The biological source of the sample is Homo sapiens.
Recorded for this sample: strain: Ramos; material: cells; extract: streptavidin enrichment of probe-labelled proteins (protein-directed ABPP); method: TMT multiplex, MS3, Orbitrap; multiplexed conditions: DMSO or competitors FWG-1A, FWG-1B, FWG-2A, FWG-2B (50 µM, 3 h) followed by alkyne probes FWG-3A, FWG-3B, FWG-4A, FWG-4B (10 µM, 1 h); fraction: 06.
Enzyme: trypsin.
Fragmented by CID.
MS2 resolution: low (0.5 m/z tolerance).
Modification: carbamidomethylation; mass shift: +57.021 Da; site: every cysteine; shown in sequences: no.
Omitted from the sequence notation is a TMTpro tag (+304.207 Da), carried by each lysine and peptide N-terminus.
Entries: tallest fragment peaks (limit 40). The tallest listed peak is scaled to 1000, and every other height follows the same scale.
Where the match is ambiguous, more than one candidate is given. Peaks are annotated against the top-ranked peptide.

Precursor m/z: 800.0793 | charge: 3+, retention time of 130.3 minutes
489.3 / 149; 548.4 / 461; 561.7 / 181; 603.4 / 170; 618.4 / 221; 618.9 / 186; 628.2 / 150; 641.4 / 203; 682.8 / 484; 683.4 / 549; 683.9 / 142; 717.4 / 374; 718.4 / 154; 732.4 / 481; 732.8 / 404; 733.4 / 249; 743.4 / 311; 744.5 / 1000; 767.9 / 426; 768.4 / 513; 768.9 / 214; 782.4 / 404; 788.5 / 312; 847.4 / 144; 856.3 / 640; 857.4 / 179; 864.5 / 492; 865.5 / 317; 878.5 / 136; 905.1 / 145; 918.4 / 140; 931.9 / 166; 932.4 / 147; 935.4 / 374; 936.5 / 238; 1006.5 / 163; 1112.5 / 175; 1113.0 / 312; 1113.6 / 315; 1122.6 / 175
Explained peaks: 489.3 (y4) | 603.4 (y5) | 682.8 (b9(2+)) | 717.4 (y6) | 718.4 (y6 13C) | 732.4 (b10(2+)) | 767.9 (b11(2+)) | 847.4 (y7-NH3) | 864.5 (y7) | 865.5 (y7 13C) | 878.5 (b5) | 918.4 (y8-NH3) | 935.4 (y8) | 936.5 (y8 13C) | 1006.5 (b15(2+)) | 1113.0 (b17(2+)) | 1122.6 (b7)
Peptide: LLEAM(ox)DELEVAFNNTNVR
Posterior probability: 0.90
Mods: oxidation on M5 | Error: -0.4 ppm | Explained intensity: 39% | Backbone bonds with an ion: 10 of 17 | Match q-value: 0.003 | From protein: Acetyl-CoA carboxylase 1 (ACACA, Q13085) | Protein's organism: Homo sapiens | Observed mass: 2397.216 Da